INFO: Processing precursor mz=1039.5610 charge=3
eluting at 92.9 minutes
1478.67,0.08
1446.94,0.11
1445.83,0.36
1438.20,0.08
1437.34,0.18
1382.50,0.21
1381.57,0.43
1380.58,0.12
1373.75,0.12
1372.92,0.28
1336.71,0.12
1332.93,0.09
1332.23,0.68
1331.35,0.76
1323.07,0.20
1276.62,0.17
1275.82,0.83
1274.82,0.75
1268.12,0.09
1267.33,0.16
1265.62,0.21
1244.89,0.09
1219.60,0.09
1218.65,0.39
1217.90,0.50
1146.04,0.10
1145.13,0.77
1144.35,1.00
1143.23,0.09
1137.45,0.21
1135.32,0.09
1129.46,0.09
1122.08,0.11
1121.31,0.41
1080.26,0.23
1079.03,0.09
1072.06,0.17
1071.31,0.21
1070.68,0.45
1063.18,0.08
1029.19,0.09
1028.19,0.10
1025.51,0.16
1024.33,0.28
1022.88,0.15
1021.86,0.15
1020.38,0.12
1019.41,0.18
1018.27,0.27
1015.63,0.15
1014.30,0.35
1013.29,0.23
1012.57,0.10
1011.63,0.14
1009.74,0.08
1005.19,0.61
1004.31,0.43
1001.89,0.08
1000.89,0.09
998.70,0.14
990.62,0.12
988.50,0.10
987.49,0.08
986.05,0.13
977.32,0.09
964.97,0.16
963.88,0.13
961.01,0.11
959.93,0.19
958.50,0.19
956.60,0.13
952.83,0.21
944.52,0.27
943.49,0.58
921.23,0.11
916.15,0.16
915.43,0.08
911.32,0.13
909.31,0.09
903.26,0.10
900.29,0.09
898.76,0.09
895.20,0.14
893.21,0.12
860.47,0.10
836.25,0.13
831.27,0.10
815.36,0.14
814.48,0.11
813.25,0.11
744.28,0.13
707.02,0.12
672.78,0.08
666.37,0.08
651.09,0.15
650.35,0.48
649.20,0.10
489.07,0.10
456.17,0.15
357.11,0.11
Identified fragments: 860.47 y7 | 650.35 y11(2+) | 836.25 y14(2+) +EEL | 1070.68 y18(2+) | 1144.35 y19(2+) +F | 1217.90 y20(2+) +F | 1274.82 y21(2+) +N | 1331.35 y22(2+) +L | 357.11 b3 +NLE | 456.17 b4 +V | 1336.71 b23(2+) | 666.37 b6-17 | 956.60 y16(2+) or y8-17
Sequence: NLEVLNFFNNQIEELPTQISSLQK(+57.02)LK - 0.30; alternatively anything else - 0.70
Measured neutral mass: 3115.661 Da

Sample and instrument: Proteins were digested with trypsin. MS/MS fragmentation: CID. MS2 resolution: low (0.5 m/z tolerance).